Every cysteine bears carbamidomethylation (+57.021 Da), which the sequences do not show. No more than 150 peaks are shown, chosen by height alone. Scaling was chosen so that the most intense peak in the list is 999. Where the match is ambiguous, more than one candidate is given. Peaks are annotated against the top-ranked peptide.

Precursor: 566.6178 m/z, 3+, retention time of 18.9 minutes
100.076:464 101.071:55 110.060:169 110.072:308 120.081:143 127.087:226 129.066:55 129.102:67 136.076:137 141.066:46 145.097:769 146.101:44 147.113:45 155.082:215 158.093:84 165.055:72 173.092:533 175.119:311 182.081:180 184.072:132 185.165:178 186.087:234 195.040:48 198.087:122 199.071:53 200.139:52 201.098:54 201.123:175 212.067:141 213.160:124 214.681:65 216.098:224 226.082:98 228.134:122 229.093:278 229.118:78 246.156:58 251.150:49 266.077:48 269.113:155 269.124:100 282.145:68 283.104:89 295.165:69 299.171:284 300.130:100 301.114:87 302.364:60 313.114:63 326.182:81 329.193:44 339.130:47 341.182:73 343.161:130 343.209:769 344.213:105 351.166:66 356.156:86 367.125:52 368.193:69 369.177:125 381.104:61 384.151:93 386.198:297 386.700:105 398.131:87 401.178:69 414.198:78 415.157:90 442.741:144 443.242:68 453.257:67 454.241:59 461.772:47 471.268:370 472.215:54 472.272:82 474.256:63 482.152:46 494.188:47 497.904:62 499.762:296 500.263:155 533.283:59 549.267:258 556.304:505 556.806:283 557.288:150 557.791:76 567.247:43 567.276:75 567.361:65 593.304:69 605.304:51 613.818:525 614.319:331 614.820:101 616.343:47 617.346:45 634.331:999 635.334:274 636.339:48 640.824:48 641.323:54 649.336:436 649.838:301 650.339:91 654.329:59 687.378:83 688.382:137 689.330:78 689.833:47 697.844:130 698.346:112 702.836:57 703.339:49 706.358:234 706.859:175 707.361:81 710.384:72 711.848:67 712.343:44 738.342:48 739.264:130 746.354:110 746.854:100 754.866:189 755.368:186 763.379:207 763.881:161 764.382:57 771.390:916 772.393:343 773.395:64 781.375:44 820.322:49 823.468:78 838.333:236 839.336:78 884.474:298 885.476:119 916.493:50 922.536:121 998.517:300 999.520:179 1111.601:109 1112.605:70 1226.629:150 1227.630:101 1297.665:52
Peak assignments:
ion	m/z
y5	634.331
y6	771.390
y3	343.209
a2	145.097
b2	173.092
y10++	613.818
y9++	556.304
y11++	649.336
y4	471.268
y6 13C	772.393
y10++ 13C	614.319
y1	175.119
H immonium	110.072
y11++ 13C	649.838
y8	998.517
y7	884.474
y6++	386.198
y8++	499.762
y9++ 13C	556.806
int NN	229.093
y5 13C	635.334
int NA	186.087
y12++	706.358
int TN	216.098
b2-H2O	155.082
y13++	763.379
y13-NH3++	754.866
y13-NH3++ 13C	755.368
y8 13C	999.520
y12++ 13C	706.859
int DL-CO	201.123
y13++ 13C	763.881
y8++ 13C	500.263
y10	1226.629
y7++	442.741
Y immonium	136.076
y12-NH3++	697.844
int DLN	343.161
int TN-H2O	198.087
int LN	228.134
y7 13C	885.476
y12-NH3++ 13C	698.346
y9	1111.601
y3 13C	344.213
y6++ 13C	386.700
y10 13C	1227.630
y10++ 13C2	614.820
b3-H2O	269.124
int NNA	300.130
b4-NH3	384.151
y11++ 13C2	650.339
int NNAD	415.157
int NAD	301.114
y1-NH3	158.093
y4 13C	472.272
y3-NH3	326.182
y12++ 13C2	707.361
int DL	229.118
int NADL	414.198
y9 13C	1112.605
b4	401.178
y7++ 13C	443.242
y4-H2O	453.257
y6 13C2	773.395
y4-NH3	454.241
y2	246.156
y13++ 13C2	764.382
Q immonium	101.071
int NN-CO	201.098
y11-NH3++ 13C	641.323
b5	472.215
int LN-CO	200.139
y11	1297.665
y10-NH3++	605.304
int LH	251.150
y11-NH3++	640.824
y5 13C2	636.339
a2 13C	146.101
Call: ATNNADLNLHYQPAR
Match confidence: high
Elemental formula: C72H112N24O24; Calculated mass: 1696.8281 Da; Mass error: +2.0 ppm; Matched intensity: 70%; Backbone bonds with an ion: 13 of 14; Residues whose order the peaks leave open: A1-T2

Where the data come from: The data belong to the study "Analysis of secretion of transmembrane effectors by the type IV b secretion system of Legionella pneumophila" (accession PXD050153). Taxonomy: Legionella pneumophila. The protease here was trypsin. The fragmentation method was HCD, and the measurements were made on Q Exactive.